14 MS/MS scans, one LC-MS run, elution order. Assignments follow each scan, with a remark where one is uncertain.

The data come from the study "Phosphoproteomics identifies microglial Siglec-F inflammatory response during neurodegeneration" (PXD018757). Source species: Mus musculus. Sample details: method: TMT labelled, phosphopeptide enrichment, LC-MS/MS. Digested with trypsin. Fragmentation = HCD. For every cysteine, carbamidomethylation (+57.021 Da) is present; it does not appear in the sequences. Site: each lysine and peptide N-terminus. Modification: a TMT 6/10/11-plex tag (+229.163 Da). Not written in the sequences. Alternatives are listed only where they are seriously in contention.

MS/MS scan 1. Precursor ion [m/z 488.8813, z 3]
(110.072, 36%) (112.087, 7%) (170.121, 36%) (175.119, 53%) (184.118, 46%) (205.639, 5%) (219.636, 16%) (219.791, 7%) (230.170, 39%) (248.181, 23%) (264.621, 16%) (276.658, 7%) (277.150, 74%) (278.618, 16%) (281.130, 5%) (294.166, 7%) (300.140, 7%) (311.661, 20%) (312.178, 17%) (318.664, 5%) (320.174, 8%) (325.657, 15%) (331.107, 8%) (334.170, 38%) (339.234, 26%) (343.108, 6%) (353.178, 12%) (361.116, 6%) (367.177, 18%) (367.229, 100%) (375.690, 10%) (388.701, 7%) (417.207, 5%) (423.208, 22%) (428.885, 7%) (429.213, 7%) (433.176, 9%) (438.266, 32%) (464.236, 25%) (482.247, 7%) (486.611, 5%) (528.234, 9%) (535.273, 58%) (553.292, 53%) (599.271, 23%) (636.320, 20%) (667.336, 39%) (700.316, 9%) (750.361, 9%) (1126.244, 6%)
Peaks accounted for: 175.119 (y1 +R), 367.229 (b1 +H), 184.118 (b1++), 438.266 (b2 +A), 219.636 (b2++), 553.292 (b3 +D), 277.150 (b3++), 339.234 (a1), 110.072 (Imm-H), 112.087 (Imm-R-NH3), 230.170 (cleaved tag)
Putative IDs:
#1 HADQES[+79.9663]ESPR - 50%
#2 HADQESES[+79.9663]PR - 30%
Same sequence; the site is what is uncertain.

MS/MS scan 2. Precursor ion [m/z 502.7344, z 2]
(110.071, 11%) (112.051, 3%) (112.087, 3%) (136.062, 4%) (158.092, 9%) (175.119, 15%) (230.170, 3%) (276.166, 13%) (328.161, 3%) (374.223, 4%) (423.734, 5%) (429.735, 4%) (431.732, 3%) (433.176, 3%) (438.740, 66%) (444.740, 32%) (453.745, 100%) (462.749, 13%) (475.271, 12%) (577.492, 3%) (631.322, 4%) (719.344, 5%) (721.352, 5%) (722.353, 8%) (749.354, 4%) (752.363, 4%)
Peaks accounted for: 175.119 (y1 +R), 276.166 (y2 +T), 374.223 (b2 +GS), 475.271 (b3 +T), 158.092 (y1-NH3), 631.322 (b5-H3PO4), 453.745 (precursor-H3PO4++), 112.087 (Imm-R-NH3), 230.170 (cleaved tag)
Putative IDs:
#1 GSTSS[+79.9663]TR - 65%
#2 GSTS[+79.9663]STR - 25%
Same sequence; the site is what is uncertain.

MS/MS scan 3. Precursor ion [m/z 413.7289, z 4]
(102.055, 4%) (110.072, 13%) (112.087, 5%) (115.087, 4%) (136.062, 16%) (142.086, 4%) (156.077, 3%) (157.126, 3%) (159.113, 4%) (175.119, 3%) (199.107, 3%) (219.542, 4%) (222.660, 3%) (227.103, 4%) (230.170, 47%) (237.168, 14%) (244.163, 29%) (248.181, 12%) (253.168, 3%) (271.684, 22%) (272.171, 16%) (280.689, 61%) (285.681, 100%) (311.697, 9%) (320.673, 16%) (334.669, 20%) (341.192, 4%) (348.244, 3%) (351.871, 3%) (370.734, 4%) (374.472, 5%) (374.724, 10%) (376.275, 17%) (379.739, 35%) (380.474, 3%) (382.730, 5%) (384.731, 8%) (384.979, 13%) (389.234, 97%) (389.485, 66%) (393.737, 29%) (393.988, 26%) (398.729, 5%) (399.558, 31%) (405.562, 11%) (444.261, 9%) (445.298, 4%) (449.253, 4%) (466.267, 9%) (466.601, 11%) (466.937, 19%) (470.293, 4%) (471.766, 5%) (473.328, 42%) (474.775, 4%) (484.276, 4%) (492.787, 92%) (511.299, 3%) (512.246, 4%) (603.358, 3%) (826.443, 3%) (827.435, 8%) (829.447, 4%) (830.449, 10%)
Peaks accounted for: 376.275 (y1 +K), 473.328 (y2 +P), 237.168 (y2++), 379.739 (y4++ +ER), 444.261 (y5++ +E), 492.787 (y6++ +P), 244.163 (b2++ +TR), 334.669 (b3++ +T[+79.9663]), 370.734 (y4-H2O++), 484.276 (y6-NH3++), 470.293 (b2-NH3), 285.681 (b3-H3PO4++), 398.729 (b5-H3PO4++), 389.234 (precursor-H3PO4++++), 199.107 (int. PE-CO), 227.103 (int. PE), 512.246 (int. PEER), 102.055 (Imm-E), 112.087 (Imm-R-NH3), 230.170 (cleaved tag), 389.485 (precursor-H3PO4++++ 13C)
Putative IDs:
#1 TRT[+79.9663]PEERPK - 99%
Modifications: phosphorylation on T3
Calculated monoisotopic mass: 1650.8860 Da
Error: +0.3 ppm
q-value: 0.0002
Organism: Mus musculus

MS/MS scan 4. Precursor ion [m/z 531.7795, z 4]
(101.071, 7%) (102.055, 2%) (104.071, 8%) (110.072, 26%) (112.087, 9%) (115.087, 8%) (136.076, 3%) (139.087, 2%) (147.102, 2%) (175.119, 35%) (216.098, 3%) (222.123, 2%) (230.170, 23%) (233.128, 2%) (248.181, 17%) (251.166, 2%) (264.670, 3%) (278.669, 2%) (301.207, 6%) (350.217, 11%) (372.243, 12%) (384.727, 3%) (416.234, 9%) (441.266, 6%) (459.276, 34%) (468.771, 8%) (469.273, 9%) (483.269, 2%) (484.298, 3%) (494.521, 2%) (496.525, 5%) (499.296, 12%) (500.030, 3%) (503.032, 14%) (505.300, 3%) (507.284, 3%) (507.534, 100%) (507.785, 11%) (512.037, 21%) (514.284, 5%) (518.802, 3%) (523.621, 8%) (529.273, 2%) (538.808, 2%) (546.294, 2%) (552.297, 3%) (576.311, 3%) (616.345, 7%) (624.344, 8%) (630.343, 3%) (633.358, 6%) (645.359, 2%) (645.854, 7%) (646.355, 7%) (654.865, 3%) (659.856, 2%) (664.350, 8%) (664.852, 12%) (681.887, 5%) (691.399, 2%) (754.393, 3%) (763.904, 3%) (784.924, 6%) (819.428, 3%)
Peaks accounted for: 175.119 (y1 +R), 251.166 (y4++ +AVR), 350.217 (y6++ +PT), 301.207 (b1 +A), 372.243 (b2 +A), 459.276 (b3 +S), 484.298 (y4-NH3), 384.727 (y7-H3PO4++), 468.771 (y9-H3PO4++), 441.266 (b3-H2O), 664.350 (b11-H3PO4++), 507.284 (precursor-H3PO4++++), 101.071 (Imm-Q), 112.087 (Imm-R-NH3), 136.076 (Imm-Y), 230.170 (cleaved tag), 469.273 (y9-H3PO4++ 13C), 664.852 (b11-H3PO4++ 13C)
Putative IDs:
#1 AASPYSQRPAS[+79.9663]PTAVRR - 98%
Modifications: phosphorylation on S11
Calculated monoisotopic mass: 2123.0840 Da
Error: +2.3 ppm
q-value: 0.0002
Organism: Mus musculus

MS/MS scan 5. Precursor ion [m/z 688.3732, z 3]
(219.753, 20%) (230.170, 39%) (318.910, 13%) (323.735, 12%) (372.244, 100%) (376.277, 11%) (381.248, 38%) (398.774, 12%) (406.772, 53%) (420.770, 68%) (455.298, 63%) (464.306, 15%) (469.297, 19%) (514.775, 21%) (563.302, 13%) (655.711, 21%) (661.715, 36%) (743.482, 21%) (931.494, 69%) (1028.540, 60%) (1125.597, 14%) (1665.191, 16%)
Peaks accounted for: 376.277 (y1 +K), 931.494 (y6), 1028.540 (y7 +P), 514.775 (y7++), 1125.597 (y8 +P), 563.302 (y8++), 743.482 (b3-H3PO4), 372.244 (b3-H3PO4++), 420.770 (b4-H3PO4++), 469.297 (b5-H3PO4++), 655.711 (precursor-H3PO4+++), 230.170 (cleaved tag)
Putative IDs:
#1 SKS[+79.9663]PPPPEEEAK - 75%
#2 S[+79.9663]KSPPPPEEEAK - 10%
Same sequence; the site is what is uncertain.
Organism: Mus musculus

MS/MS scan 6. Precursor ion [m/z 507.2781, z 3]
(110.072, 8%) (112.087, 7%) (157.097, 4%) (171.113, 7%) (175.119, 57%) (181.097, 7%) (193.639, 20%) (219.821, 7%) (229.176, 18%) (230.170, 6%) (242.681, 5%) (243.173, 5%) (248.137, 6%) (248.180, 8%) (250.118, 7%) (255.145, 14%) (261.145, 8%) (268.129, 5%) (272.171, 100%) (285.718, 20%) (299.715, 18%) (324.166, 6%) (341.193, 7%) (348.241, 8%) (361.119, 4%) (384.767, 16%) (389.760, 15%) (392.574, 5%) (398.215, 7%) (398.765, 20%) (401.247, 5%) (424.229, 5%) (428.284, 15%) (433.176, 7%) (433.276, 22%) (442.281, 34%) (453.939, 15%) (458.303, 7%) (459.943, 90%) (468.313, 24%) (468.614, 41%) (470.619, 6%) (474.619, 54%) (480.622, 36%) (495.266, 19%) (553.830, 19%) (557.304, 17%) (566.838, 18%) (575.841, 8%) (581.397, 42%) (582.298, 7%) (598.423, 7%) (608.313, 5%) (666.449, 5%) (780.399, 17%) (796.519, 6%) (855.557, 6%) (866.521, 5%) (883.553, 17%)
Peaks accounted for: 175.119 (y1 +R), 272.171 (y2 +P), 193.639 (b1++ +R), 243.173 (b2++ +V), 598.423 (b3 +L), 299.715 (b3++), 348.241 (b4++ +P), 796.519 (b5 +T), 398.765 (b5++), 883.553 (b6 +S), 442.281 (b6++), 255.145 (y2-NH3), 341.193 (y3-H3PO4), 468.313 (b2-NH3), 581.397 (b3-NH3), 389.760 (b5-H2O++), 866.521 (b6-NH3), 433.276 (b6-H2O++), 575.841 (b9-H3PO4++), 855.557 (a6), 474.619 (precursor-H3PO4+++), 112.087 (Imm-R-NH3), 230.170 (cleaved tag)
Putative IDs:
#1 RVLPTSPTS[+79.9663]PR - 80%
#2 RVLPTS[+79.9663]PTSPR - 20%
Same sequence; the site is what is uncertain.
Organism: Mus musculus

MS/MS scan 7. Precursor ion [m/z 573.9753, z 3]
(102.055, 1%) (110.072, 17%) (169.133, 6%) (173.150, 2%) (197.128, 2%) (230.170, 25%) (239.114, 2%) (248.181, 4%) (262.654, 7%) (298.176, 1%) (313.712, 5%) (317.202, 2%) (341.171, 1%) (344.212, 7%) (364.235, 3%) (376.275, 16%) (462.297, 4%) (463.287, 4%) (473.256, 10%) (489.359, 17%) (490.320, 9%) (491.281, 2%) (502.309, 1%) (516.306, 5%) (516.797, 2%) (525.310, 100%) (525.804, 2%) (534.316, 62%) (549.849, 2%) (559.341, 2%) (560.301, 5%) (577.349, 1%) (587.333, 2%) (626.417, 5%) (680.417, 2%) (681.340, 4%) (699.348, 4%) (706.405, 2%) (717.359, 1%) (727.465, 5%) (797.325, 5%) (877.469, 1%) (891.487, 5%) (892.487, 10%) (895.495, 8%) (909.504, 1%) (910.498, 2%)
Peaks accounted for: 376.275 (y1 +K), 489.359 (y2 +L), 626.417 (y3 +H), 313.712 (y3++), 727.465 (y4 +T), 364.235 (y4++), 462.297 (y6++ +PV), 317.202 (b1 +S), 797.325 (b5), 473.256 (b3-H3PO4), 699.348 (b5-H3PO4), 298.176 (int. PVT), 102.055 (Imm-E), 110.072 (Imm-H), 230.170 (cleaved tag)
Putative IDs:
#1 SSS[+79.9663]PEPVTHLK - 75%
#2 SS[+79.9663]SPEPVTHLK - 25%
Same sequence; the site is what is uncertain.
Organism: Mus musculus

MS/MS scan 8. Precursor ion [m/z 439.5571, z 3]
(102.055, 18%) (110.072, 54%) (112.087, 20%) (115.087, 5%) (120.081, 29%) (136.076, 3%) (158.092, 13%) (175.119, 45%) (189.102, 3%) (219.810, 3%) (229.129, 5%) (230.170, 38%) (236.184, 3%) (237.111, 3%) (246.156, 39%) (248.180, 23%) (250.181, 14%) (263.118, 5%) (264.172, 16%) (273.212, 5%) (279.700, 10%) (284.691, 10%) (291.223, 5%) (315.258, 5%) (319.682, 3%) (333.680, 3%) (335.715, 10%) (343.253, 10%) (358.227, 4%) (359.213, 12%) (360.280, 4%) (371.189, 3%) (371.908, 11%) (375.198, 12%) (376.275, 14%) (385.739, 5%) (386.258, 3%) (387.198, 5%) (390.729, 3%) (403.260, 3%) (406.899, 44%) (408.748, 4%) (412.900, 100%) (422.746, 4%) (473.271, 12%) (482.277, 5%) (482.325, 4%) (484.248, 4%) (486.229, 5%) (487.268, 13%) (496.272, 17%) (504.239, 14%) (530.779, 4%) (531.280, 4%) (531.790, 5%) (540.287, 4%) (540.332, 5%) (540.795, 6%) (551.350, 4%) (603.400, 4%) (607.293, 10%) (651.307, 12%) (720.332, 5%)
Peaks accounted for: 175.119 (y1 +R), 246.156 (y2 +A), 375.198 (y3 +E), 504.239 (y4 +E), 651.307 (y5 +F), 343.253 (b1 +I), 250.181 (b2++ +R), 333.680 (b3++ +S[+79.9663]), 158.092 (y1-NH3), 229.129 (y2-NH3), 486.229 (y4-H2O), 720.332 (y6-H3PO4), 482.325 (b2-NH3), 284.691 (b3-H3PO4++), 358.227 (b4-H3PO4++), 422.746 (b5-H3PO4++), 487.268 (b6-H3PO4++), 315.258 (a1), 406.899 (precursor-H3PO4+++), 102.055 (Imm-E), 112.087 (Imm-R-NH3), 120.081 (Imm-F), 230.170 (cleaved tag)
Putative IDs:
#1 IRS[+79.9663]FEEAR - 99%
Modifications: phosphorylation on S3
Calculated monoisotopic mass: 1315.6489 Da
Error: +0.5 ppm
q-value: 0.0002
Organism: Mus musculus

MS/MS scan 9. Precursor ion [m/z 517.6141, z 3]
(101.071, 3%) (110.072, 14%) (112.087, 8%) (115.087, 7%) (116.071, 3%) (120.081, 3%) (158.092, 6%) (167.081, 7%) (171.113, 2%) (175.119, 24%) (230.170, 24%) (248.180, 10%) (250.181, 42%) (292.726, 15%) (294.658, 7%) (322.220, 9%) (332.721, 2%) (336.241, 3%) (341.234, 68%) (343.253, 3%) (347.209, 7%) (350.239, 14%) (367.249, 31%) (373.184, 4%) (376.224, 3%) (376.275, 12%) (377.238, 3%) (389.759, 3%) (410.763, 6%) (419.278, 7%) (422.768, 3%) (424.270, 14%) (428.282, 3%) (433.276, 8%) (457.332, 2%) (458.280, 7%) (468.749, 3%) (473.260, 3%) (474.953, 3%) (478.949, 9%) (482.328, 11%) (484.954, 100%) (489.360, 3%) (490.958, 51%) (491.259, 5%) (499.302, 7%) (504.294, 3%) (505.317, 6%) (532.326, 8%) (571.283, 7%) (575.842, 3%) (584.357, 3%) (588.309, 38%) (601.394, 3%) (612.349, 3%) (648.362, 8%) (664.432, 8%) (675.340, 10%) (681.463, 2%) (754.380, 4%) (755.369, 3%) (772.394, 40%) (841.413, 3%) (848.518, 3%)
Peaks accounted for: 175.119 (y1 +R), 491.259 (y4 +TSQ), 588.309 (y5 +P), 294.658 (y5++), 675.340 (y6 +S), 772.394 (y7 +P), 343.253 (b1 +L), 250.181 (b2++ +R), 158.092 (y1-NH3), 373.184 (y3-NH3), 571.283 (y5-NH3), 754.380 (y7-H2O), 755.369 (y7-NH3), 841.413 (y8-H3PO4), 482.328 (b2-NH3), 681.463 (b4-H3PO4), 341.234 (b4-H3PO4++), 389.759 (b5-H3PO4++), 433.276 (b6-H3PO4++), 473.260 (b6-H2O++), 532.326 (b8-H3PO4++), 575.842 (b9-H3PO4++), 484.954 (precursor-H3PO4+++), 101.071 (Imm-Q), 112.087 (Imm-R-NH3), 230.170 (cleaved tag)
Putative IDs:
#1 LRLS[+79.9663]PSPTSQR - 99%
Modifications: phosphorylation on S4
Calculated monoisotopic mass: 1549.8180 Da
Error: +1.6 ppm
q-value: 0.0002
Organism: Mus musculus

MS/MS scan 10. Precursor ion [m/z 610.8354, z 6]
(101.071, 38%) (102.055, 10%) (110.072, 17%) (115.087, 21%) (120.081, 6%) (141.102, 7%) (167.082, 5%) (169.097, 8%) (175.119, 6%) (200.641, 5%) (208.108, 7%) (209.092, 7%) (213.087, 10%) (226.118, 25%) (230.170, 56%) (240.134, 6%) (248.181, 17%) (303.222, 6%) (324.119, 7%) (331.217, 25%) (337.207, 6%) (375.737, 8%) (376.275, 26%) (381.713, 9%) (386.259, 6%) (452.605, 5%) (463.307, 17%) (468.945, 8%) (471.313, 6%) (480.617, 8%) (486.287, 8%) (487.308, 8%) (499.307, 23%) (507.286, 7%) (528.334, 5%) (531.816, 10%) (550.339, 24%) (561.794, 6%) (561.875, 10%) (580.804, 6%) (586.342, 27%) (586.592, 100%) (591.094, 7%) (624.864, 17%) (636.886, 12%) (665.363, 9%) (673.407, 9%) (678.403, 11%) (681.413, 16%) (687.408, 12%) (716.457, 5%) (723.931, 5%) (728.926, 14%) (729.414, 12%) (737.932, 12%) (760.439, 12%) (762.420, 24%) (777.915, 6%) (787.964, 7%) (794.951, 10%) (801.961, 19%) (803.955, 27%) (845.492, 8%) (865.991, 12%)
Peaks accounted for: 376.275 (y1 +K), 463.307 (y2 +S), 550.339 (y3 +S), 665.363 (y4 +D), 762.420 (y5 +P), 381.713 (y5++), 624.864 (y7++ +KE), 760.439 (y10++ +GTL), 803.955 (y11++ +S), 331.217 (b1 +T), 499.307 (b3 +PA), 580.804 (b8++), 794.951 (y11-H2O++), 531.816 (b8-H3PO4++), 636.886 (b10-H3PO4++), 687.408 (b11-H3PO4++), 737.932 (b12-H3PO4++), 777.915 (b12-H2O++), 801.961 (b13-H3PO4++), 865.991 (b14-H3PO4++), 303.222 (a1), 471.313 (a3), 101.071 (Imm-Q), 102.055 (Imm-E), 230.170 (cleaved tag)
Putative IDs:
#1 TPALS[+79.9663]PQRPLTTQQPQSGTLKEPDSSK - 98%
Modifications: phosphorylation on S5
Calculated monoisotopic mass: 3658.9540 Da
Error: +4.0 ppm
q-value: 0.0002
Organism: Mus musculus

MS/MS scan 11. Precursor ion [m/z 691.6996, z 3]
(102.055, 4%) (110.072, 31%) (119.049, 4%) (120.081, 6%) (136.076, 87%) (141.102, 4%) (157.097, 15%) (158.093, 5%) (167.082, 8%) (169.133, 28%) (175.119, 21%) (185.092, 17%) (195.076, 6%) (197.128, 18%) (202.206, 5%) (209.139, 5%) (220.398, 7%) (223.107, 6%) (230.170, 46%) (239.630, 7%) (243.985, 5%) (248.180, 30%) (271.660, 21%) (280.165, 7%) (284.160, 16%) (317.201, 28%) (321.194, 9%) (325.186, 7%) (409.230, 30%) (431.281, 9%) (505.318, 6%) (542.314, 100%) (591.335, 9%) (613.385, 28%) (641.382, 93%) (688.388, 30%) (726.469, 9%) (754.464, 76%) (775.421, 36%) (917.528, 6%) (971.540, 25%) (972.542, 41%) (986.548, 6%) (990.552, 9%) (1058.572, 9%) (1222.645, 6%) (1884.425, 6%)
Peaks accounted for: 175.119 (y1 +R), 409.230 (y3 +PH), 317.201 (b1 +S), 542.314 (b3 +PQ), 641.382 (b4 +V), 754.464 (b5 +L), 917.528 (b6 +Y), 158.093 (y1-NH3), 239.630 (y4-H3PO4++), 591.335 (y5-H3PO4), 688.388 (y6-H3PO4), 775.421 (y7-H3PO4), 971.540 (y9-H3PO4), 1058.572 (y10-H3PO4), 986.548 (b7-H2O), 613.385 (a4), 726.469 (a5), 157.097 (int. SP-CO), 167.082 (int. SP-H2O), 169.133 (int. PV-CO), 185.092 (int. SP), 197.128 (int. PV), 284.160 (int. SPV), 325.186 (int. PQV), 110.072 (Imm-H), 136.076 (Imm-Y), 230.170 (cleaved tag)
Putative IDs:
#1 SPQVLYSPVSPLS[+79.9663]PHR - 99%
Modifications: phosphorylation on S13
Calculated monoisotopic mass: 2072.0659 Da
Error: +5.3 ppm
Organism: Mus musculus

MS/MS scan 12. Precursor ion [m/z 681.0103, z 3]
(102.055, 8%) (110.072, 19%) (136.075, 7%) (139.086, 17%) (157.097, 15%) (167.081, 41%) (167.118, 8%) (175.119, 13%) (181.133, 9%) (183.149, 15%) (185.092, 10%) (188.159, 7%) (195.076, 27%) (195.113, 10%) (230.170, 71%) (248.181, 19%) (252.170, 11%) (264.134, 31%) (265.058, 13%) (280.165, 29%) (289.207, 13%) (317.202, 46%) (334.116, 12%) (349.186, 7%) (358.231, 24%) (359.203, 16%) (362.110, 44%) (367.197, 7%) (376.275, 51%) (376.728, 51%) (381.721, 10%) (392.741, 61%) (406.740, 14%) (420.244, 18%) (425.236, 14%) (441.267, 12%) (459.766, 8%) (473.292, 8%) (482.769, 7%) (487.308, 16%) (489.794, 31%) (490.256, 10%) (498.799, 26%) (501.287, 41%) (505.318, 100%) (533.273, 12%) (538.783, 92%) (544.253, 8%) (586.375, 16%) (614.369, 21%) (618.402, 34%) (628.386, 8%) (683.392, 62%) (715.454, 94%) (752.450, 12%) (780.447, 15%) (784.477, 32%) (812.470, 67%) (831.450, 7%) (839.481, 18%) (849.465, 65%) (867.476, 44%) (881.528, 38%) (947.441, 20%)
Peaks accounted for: 376.275 (y1 +K), 505.318 (y2 +E), 618.402 (y3 +I), 715.454 (y4 +P), 358.231 (y4++), 490.256 (y6++ +PS[+79.9663]), 538.783 (y7++ +P), 317.202 (b1 +S), 501.287 (b3 +PS), 614.369 (b4 +L), 487.308 (y2-H2O), 784.477 (y5-H3PO4), 392.741 (y5-H3PO4++), 881.528 (y6-H3PO4), 441.267 (y6-H3PO4++), 489.794 (y7-H3PO4++), 683.392 (b5-H3PO4), 780.447 (b6-H3PO4), 867.476 (b7-H3PO4), 947.441 (b7-H2O), 289.207 (a1), 473.292 (a3), 586.375 (a4), 157.097 (int. PS-CO), 167.081 (int. PS-H2O), 167.118 (int. PP-CO), 185.092 (int. PS), 195.113 (int. PP), 265.058 (int. S[+79.9663]P), 362.110 (int. PPS[+79.9663]), 102.055 (Imm-E), 230.170 (cleaved tag)
Putative IDs:
#1 SPSLS[+79.9663]PSPPS[+79.9663]PIEK - 98%
Modifications: phosphorylation on S5 and phosphorylation on S10
Calculated monoisotopic mass: 2039.9987 Da
Error: +5.1 ppm
Organism: Mus musculus

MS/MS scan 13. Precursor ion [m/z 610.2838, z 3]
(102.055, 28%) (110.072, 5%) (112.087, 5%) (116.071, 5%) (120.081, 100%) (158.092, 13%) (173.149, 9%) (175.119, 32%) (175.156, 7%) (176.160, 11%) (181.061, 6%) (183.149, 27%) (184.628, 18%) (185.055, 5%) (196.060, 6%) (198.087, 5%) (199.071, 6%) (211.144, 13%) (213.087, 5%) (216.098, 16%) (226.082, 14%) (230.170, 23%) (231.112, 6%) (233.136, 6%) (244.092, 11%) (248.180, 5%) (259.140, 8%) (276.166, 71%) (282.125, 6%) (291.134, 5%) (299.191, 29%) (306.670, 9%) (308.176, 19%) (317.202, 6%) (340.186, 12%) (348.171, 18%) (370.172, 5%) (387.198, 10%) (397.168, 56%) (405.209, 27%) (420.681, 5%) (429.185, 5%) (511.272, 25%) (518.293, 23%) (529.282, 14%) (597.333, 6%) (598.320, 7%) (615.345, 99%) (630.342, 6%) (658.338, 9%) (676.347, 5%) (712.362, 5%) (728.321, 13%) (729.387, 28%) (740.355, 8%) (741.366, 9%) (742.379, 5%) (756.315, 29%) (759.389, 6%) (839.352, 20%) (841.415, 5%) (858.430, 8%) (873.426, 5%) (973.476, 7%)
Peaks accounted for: 175.119 (y1 +R), 276.166 (y2 +T), 405.209 (y3 +E), 518.293 (y4 +L), 615.345 (y5 +P), 308.176 (y5++), 729.387 (y6 +N), 858.430 (y7 +E), 397.168 (b1 +S[+79.9663]), 756.315 (b4 +PDF), 158.092 (y1-NH3), 259.140 (y2-NH3), 387.198 (y3-H2O), 597.333 (y5-H2O), 598.320 (y5-NH3), 712.362 (y6-NH3), 511.272 (b3-H3PO4), 658.338 (b4-H3PO4), 759.389 (b5-H3PO4), 839.352 (b5-H2O), 873.426 (b6-H3PO4), 728.321 (a4), 183.149 (int. PL-CO), 198.087 (int. TN-H2O), 211.144 (int. PL), 213.087 (int. PD), 216.098 (int. TN), 226.082 (int. NE-H2O), 244.092 (int. NE), 340.186 (int. PLE), 102.055 (Imm-E), 112.087 (Imm-R-NH3), 120.081 (Imm-F), 230.170 (cleaved tag)
Putative IDs:
#1 S[+79.9663]PDFTNENPLETR - 98%
Modifications: phosphorylation on S1
Calculated monoisotopic mass: 1827.8243 Da
Error: +2.9 ppm
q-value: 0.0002
Organism: Mus musculus

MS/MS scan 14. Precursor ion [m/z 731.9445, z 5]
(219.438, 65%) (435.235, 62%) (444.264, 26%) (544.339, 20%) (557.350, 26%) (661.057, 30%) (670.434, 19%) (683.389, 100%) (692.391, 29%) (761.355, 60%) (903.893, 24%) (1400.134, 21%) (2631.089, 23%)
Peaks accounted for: 435.235 (y3 +PYR), 761.355 (y6 +PND), 444.264 (b2 +VD), 557.350 (b3 +I), 670.434 (b4 +I)
Putative IDs:
#1 VDIIT[+79.9663]EEMPENALPSDEDDKDPNDPYR - 45%
#2 VDIITEEMPENALPS[+79.9663]DEDDKDPNDPYR - 10%
Same sequence; the site is what is uncertain.